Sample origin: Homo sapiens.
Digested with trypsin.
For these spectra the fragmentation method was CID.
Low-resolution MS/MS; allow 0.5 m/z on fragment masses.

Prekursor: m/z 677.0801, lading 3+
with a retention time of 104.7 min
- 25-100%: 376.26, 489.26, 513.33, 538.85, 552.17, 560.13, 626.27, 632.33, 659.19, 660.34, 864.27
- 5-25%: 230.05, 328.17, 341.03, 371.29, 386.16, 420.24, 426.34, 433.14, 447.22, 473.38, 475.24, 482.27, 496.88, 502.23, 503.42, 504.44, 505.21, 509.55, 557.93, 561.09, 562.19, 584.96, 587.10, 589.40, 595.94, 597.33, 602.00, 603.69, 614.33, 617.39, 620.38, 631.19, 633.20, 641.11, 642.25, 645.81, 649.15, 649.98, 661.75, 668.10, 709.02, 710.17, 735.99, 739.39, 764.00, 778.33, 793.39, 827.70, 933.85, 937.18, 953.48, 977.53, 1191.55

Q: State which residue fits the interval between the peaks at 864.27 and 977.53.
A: With a residue mass of 113.08, leucine or isoleucine (L/I) matches the gap of 113.26.

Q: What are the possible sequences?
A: [TMT6plex]-PVYFQLVDVLLHK[TMT6plex]
Estimated probability: 99%

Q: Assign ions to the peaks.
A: {"376.26": "y1", "513.33": "y2", "626.27": "y3", "739.39": "y4", "953.48": "y6", "426.34": "b2", "589.40": "b3", "864.27": "b5", "977.53": "b6", "489.26": "b6++", "538.85": "b7++", "1191.55": "b8", "645.81": "b9++", "827.70": "b12++"}

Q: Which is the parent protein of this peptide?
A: Importin-13 (IPO13, O94829), residues 388 to 400.

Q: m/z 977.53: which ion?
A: m/z: 977.53 | Ion: b6 | Description: the first 6 residues (PVYFQL), charge 1+

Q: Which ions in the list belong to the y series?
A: y1, y2, y3, y4 and y6.

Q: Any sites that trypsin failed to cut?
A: Zero missed sites.